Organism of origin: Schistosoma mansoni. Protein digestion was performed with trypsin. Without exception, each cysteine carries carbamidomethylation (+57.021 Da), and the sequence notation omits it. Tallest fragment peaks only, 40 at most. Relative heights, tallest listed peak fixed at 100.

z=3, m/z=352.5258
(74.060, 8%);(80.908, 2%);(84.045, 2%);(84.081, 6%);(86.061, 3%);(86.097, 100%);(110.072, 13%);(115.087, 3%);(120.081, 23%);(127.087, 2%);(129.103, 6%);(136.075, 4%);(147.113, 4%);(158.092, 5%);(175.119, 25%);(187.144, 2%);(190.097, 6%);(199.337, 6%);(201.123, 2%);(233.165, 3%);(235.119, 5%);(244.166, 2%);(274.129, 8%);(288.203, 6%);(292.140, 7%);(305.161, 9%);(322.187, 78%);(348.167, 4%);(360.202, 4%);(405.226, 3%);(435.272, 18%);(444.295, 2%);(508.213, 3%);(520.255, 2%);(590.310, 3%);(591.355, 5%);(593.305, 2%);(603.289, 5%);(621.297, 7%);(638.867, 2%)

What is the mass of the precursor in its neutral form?
1054.556 Da, where the mass equals 3 times (m/z − 1.00728).

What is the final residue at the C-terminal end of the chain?
Arginine, written R.

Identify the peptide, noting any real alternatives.
#1 GPHLDTLFR	0.99

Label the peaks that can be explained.
imm T at 74.060 | imm L/I at 86.097 | imm H at 110.072 | imm F at 120.081 | a2+ at 127.087 | y1-NH3+ at 158.092 | y1+ at 175.119 | internal PH at 235.119 | b3-H2O+ at 274.129 | b3+ at 292.140 | y2-NH3+ at 305.161 | y2+ at 322.187 | b4+ at 405.226 | y3+ at 435.272 | b5+ at 520.255 | a6+ at 593.305 | b6-H2O+ at 603.289 | b6+ at 621.297

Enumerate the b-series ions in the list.
b3, b4, b5 and b6.

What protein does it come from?
Pentatricopeptide repeat-containing protein (A0A3Q0KQE9), residues 757 to 765 (not unique: other genes encoding it, 1).

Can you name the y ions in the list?
y1, y2 and y3.